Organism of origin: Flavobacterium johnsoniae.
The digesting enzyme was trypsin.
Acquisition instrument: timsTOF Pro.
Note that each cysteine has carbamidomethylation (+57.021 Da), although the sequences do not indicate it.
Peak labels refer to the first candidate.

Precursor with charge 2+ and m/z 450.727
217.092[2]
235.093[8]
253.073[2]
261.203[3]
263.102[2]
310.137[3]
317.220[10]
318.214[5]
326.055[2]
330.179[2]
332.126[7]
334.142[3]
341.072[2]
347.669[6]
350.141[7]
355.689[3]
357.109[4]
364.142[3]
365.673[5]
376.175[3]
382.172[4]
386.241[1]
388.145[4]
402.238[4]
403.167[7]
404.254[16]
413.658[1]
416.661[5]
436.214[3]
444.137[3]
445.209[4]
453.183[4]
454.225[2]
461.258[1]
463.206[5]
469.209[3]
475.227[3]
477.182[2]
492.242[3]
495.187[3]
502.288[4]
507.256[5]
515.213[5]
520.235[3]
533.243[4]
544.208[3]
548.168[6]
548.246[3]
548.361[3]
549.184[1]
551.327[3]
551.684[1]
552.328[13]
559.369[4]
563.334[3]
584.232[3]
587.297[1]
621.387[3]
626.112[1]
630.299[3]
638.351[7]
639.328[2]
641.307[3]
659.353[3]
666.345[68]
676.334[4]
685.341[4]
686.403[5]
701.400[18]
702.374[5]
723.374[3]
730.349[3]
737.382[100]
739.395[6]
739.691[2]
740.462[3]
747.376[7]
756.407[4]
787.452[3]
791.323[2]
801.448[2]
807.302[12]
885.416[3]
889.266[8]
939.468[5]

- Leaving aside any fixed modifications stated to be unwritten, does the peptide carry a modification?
  No.

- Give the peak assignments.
  317.220: y3
404.254: y4
551.327: y5
666.345: y6
737.382: y7
350.141: b3
584.232: b5
386.241: y4-H2O
332.126: b3-H2O
263.102: internal-DF
334.142: internal-ADF

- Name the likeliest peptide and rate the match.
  {"YADFSIGK": "99%"}

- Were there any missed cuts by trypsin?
  No, none.

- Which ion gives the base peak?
  That peak, m/z 737.382, is y7: the last 7 residues (ADFSIGK), charge 1+.

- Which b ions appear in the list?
  b3 and b5.